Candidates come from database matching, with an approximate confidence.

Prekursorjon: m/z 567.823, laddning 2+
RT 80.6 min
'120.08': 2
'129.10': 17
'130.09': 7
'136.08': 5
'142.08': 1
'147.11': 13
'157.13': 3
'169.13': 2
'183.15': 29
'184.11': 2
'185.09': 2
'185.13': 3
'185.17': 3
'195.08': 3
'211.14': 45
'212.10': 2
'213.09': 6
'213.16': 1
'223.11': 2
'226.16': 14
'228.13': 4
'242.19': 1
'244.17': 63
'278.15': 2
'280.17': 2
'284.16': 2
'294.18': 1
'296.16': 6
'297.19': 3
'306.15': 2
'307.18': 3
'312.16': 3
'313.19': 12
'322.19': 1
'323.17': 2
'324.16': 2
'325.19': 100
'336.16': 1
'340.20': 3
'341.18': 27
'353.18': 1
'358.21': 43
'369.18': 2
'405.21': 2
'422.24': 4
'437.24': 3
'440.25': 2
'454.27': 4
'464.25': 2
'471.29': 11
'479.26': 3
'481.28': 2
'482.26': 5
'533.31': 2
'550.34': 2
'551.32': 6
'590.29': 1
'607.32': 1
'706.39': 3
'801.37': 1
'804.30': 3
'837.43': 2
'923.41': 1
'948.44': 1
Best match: LAIMVQGQFK
Estimated confidence: 90%
Mods: none
Elemental formula: C52H87N13O13S
Intensity explained: 12%
Backbone bonds with an ion: 8 of 9
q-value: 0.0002
Neutral mass: 1133.631 Da
Order not fixed by the main ion series: L1-A2
Annotation: 147.11 y1+ +K, 294.18 y2+ +F, 422.24 y3+ +Q, 479.26 y4+ +G, 607.32 y5+ +Q, 706.39 y6+ +V, 837.43 y7+ +M, 185.13 b2+ +LA, 129.10 y1-H2O+, 130.09 y1-NH3+, 405.21 y3-NH3+, 590.29 y5-NH3+, 157.13 a2+, 120.08 immonium F

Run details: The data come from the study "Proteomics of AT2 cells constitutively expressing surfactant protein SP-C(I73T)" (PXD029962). The sample was obtained from Mus musculus. Recorded for this sample: strain: C57BL/6J; material: isolated lung alveolar type 2 cells; genotype: Sftpc I73T knock-in with Emc3 deletion in AT2 cells (I73T/CreERT;Emc3 flox/flox). Cleavage enzyme: trypsin. Peptides were fragmented with HCD and the spectra were recorded on Q Exactive HF.